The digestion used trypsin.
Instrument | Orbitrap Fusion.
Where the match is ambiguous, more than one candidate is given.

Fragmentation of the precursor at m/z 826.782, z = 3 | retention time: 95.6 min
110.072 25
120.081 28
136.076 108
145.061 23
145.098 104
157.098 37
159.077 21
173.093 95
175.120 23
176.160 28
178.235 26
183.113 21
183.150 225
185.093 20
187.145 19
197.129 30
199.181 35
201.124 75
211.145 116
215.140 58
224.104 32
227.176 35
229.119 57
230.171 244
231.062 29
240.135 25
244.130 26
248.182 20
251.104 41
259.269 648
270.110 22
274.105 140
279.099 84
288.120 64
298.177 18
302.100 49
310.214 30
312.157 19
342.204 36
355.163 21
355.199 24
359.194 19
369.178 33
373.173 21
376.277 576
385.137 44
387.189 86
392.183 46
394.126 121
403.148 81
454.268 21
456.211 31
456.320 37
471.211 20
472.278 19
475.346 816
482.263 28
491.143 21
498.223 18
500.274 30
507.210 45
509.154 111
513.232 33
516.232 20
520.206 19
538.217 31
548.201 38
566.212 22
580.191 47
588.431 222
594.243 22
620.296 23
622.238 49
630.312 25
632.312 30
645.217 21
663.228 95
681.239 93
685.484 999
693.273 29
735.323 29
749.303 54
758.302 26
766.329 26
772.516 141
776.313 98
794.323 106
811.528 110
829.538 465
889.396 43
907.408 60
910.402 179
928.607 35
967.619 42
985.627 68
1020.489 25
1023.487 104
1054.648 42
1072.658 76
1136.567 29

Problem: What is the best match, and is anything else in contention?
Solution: TADDYDLILTGDLSGVGSPIVK[+229.1629] - high, 99%

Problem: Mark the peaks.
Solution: 376.277: y1, 475.346: y2, 588.431: y3, 685.484: y4, 772.516: y5, 829.538: y6, 928.607: y7, 985.627: y8, 1072.658: y9, 173.093: b2, 288.120: b3, 403.148: b4, 566.212: b5, 681.239: b6, 794.323: b7, 907.408: b8, 1020.489: b9, 811.528: y6-H2O, 967.619: y8-H2O, 1054.648: y9-H2O, 270.110: b3-H2O, 385.137: b4-H2O, 548.201: b5-H2O, 663.228: b6-H2O, 776.313: b7-H2O, 889.396: b8-H2O, 145.098: a2, 538.217: a5, 766.329: a7, 145.061: int. SG, 157.098: int. GV, 159.077: int. TG, 183.113: int. LS-H2O, 183.150: int. PI-CO, 185.093: int. SP, 187.145: int. LT-CO, 197.129: int. LT-H2O, 199.181: int. LI-CO, 201.124: int. LS, 211.145: int. PI, 215.140: int. LT, 227.176: int. LI, 229.119: int. DL, 231.062: int. DD, 244.130: int. SGV, 251.104: int. DY-CO, 274.105: int. TGD, 279.099: int. DY, 298.177: int. SPI, 302.100: int. ADD, 310.214: int. PIV, 342.204: int. DLI, 355.199: int. GSPI, 373.173: int. GDLS, 387.189: int. LTGD, 392.183: int. YDL, 394.126: int. DDY, 507.210: int. DYDL, 509.154: int. DDYD, 136.076: Y immonium, 230.171: intact tag

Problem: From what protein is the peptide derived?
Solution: Stage V sporulation protein AD (spoVAD, P40869), residues 223 to 244.

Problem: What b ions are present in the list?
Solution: b2, b3, b4, b5, b6, b7, b8 and b9.

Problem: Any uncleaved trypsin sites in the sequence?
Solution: No site was missed.

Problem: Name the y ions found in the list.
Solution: y1, y2, y3, y4, y5, y6, y7, y8 and y9.